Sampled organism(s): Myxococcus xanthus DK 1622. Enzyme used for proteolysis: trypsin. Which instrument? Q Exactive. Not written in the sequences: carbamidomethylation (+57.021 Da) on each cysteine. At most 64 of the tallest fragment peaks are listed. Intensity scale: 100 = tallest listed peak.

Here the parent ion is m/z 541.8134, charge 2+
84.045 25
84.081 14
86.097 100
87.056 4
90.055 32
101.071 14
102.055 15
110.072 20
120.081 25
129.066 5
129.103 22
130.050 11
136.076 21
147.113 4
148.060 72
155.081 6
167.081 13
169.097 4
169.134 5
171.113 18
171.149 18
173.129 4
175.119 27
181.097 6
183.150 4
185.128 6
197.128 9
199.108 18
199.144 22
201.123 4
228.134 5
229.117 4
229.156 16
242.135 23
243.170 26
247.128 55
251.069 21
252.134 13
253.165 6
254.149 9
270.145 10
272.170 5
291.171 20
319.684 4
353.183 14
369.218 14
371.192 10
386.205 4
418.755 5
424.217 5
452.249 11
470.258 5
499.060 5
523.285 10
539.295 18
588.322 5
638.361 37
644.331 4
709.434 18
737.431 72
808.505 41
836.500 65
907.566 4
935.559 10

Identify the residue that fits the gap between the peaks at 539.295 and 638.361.
The spacing of 99.066 matches valine (V), whose residue mass is 99.068.

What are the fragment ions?
86.097: imm. L/I
737.431: b7
148.060: y1
836.500: b8
247.128: y2
808.505: a8
638.361: b6
84.045: imm. E-H2O
199.144: internal VV
171.149: internal VV-CO
709.434: a7
539.295: b5
102.055: imm. E
369.218: b7++
130.050: y1-H2O
371.192: internal GDVV
935.559: b9
155.081: internal PG
253.165: b2-NH3
418.755: b8++
907.566: a9
229.117: y2-H2O
319.684: b6++

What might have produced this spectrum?
LRPGDVVVVE
Confidence: confident